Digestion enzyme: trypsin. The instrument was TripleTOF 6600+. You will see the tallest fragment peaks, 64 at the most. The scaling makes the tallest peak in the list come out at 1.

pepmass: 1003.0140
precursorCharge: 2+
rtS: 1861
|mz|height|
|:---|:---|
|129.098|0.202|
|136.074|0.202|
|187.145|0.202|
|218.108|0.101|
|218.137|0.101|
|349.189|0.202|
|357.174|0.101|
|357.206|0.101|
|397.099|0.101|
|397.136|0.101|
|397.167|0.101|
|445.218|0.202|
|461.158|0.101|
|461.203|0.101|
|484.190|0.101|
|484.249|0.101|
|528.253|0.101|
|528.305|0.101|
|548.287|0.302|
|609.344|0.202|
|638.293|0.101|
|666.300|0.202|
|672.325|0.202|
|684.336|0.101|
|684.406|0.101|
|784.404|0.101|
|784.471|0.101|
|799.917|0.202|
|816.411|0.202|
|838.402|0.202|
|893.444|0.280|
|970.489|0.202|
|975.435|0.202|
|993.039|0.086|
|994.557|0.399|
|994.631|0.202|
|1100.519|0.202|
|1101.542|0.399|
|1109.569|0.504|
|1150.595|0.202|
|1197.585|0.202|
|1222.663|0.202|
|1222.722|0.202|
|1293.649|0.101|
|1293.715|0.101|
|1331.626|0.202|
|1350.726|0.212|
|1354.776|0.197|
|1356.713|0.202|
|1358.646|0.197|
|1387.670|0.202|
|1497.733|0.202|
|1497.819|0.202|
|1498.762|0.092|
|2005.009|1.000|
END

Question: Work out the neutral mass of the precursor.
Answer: 2004.013 Da, which is the difference m/z − 1.00728 multiplied by 2.

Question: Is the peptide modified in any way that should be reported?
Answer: No, none.

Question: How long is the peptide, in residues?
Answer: Its length is 19 residues.

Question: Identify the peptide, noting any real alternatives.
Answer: TASFTFGALDPIHVAQMAK (prob. 0.99)

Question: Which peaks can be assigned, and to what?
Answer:
349.189,y3
548.287,y5
784.404,y7
994.557,y9
1109.569,y10
1222.663,y11
1293.715,y12
1350.726,y13
799.917,y15++

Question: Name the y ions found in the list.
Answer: y3, y5, y7, y9, y10, y11, y12, y13 and y15.

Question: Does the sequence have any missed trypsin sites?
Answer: None were missed.